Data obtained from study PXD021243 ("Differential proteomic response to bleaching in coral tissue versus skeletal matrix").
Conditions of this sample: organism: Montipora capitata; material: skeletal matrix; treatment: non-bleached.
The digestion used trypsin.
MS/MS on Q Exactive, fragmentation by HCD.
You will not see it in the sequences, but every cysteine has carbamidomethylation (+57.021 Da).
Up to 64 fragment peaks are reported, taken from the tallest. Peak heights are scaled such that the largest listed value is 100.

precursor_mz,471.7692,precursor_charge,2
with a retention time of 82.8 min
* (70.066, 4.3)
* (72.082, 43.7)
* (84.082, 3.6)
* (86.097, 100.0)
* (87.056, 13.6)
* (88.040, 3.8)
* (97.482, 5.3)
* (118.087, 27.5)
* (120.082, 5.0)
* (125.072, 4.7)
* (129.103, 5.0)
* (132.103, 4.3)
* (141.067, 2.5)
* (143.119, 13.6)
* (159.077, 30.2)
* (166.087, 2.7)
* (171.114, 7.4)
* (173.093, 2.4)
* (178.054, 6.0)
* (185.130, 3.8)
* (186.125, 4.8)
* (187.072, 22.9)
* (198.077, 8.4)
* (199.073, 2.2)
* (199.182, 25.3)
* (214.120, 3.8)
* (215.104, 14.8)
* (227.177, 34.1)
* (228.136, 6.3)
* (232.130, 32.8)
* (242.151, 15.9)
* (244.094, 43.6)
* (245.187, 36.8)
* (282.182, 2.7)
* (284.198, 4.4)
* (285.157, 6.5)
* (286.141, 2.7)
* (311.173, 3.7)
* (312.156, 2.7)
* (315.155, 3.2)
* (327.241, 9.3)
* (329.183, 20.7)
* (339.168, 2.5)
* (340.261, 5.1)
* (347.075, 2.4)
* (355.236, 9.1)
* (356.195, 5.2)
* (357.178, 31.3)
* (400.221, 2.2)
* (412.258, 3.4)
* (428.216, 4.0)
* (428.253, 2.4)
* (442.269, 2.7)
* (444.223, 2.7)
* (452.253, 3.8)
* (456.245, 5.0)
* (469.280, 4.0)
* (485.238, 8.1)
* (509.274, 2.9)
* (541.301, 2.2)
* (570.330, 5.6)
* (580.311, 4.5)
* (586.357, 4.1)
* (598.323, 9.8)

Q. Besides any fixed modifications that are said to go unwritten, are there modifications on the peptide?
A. The answer is no.

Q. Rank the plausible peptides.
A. DAGIIAGINV 99%

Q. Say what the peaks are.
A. V immonium at 72.082, L/I immonium at 86.097, N immonium at 87.056, a_1 at 88.040, y_1 at 118.087, int. GI-CO at 143.119, a_2 at 159.077, int. GI at 171.114, int. IA at 185.130, b_2 at 187.072, int. II-CO at 199.182, y_2-H2O at 214.120, y_2-NH3 at 215.104, int. II at 227.177, int. IN at 228.136, y_2 at 232.130, int. AGI at 242.151, b_3 at 244.094, int. GII at 284.198, int. GIN at 285.157, a_4 at 329.183, b_4-H2O at 339.168, int. AGII at 355.236, int. AGIN at 356.195, b_4 at 357.178, b_5-H2O at 452.253, y_5-NH3 at 456.245, b_6 at 541.301, a_7 at 570.330, b_7-H2O at 580.311, y_6 at 586.357, b_7 at 598.323

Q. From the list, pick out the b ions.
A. b2, b3, b4, b6 and b7.